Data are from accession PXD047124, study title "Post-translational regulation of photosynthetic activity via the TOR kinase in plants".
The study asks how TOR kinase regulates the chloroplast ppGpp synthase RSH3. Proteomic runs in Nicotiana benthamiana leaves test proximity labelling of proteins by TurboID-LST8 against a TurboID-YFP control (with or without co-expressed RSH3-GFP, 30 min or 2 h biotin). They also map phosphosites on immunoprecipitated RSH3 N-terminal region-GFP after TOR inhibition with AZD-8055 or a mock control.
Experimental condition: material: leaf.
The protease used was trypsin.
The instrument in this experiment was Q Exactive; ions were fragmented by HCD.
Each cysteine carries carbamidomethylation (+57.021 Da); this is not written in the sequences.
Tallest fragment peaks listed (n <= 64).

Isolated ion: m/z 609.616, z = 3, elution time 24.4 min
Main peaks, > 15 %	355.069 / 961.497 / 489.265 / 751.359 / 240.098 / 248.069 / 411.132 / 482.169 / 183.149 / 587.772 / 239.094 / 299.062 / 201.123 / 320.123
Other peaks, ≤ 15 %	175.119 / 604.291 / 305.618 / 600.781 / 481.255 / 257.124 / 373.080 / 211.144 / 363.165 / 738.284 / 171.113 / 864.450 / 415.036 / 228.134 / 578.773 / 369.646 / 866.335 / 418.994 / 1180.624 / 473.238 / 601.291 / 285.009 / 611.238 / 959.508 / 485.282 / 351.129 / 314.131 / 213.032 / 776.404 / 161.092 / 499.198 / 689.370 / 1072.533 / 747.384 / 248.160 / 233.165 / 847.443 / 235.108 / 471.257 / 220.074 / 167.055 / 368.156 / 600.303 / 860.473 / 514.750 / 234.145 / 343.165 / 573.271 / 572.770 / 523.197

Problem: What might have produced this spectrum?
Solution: SCYAQQQPIFDPSASK
P(correct): 99%

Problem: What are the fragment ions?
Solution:
220.074 → a_2
234.145 → y_2
248.069 → b_2
363.165 → YAQ internal
411.132 → b_3
471.257 → y_5-H2O
473.238 → PIFD internal
481.255 → y_9 2+
482.169 → b_4
489.265 → y_5
523.197 → CYAQ internal
600.303 → y_11-H2O 2+
604.291 → y_6
738.284 → b_6
751.359 → y_7
864.450 → y_8
866.335 → b_7
961.497 → y_9
1072.533 → y_10-NH3

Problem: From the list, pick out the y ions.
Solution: y2, y5, y6, y7, y8 and y9.

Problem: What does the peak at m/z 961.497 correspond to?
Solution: The annotation at m/z 961.497 is y_9, which stands for the last 9 residues (PIFDPSASK), charge 1+.